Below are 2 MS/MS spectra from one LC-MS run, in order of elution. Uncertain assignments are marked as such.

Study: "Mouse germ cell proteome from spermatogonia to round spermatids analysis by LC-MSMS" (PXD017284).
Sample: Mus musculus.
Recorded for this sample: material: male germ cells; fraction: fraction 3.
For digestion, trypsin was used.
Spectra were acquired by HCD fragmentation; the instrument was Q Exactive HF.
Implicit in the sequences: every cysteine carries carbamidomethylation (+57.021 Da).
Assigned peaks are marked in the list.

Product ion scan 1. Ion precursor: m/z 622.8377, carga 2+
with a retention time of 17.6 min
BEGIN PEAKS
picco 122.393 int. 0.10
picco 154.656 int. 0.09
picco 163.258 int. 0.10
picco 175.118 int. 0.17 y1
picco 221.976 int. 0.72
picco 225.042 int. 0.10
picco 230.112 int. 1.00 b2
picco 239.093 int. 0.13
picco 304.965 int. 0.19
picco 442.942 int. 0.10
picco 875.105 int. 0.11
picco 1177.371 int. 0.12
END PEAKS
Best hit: TQKHLDLYAR
Match confidence: low
Competing matches: -

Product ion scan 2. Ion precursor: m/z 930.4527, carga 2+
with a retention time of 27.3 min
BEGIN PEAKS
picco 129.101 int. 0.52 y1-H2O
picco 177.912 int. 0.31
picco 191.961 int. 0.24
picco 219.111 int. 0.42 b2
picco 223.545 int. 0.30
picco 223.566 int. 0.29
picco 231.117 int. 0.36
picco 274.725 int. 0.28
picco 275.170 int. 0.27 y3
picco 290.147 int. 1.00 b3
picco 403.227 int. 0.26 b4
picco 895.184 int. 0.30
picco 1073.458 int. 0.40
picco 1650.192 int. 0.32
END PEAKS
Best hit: FAALMQHQATDKDQAGK
Match confidence: high
Competing matches: -
Formula: C79H126N24O26S
From protein: Lariat debranching enzyme (Dbr1, Q923B1)
Residues the ladder does not order: F1-A2, M5-Q14, A15-K17